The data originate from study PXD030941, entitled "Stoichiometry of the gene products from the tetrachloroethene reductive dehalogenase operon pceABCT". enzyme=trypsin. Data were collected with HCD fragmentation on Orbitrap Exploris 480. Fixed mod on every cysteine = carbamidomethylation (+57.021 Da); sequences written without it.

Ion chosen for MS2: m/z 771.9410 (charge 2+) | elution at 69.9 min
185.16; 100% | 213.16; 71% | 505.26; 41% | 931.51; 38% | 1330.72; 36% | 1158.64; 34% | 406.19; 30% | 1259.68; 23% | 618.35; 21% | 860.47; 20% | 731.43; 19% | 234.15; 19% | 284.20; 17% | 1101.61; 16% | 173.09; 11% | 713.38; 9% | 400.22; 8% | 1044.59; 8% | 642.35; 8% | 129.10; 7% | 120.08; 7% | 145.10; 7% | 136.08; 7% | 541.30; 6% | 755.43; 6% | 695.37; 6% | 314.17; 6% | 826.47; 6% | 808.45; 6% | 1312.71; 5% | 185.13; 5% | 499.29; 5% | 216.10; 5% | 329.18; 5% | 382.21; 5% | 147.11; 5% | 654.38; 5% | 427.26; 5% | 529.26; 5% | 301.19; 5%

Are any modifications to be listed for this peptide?
No modification to report.

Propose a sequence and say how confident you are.
VIATGGLAELIVGDSK
Estimated confidence: 99%
Runners-up: none in contention

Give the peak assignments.
185.16 a2, 213.16 b2, 505.26 y5, 931.51 y9, 1330.72 y14, 1158.64 y12, 406.19 y4, 1259.68 y13, 618.35 y6, 860.47 y8, 731.43 y7, 234.15 y2, 284.20 b3, 1101.61 y11, 173.09 AT internal, 1044.59 y10, 129.10 y1-H2O, 145.10 AT-CO internal, 314.17 LAE internal, 1312.71 y14-H2O, 185.13 IA internal, 499.29 b6, 216.10 TGG internal, 329.18 TGGL internal, 147.11 y1, 427.26 LAEL internal

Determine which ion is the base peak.
That's a2 at m/z 185.16, in other words the first 2 residues (VI), charge 1+, minus CO.

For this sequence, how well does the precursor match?
The mass error is +0.6 ppm, as the calculated m/z is 771.9405.

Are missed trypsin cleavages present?
Zero.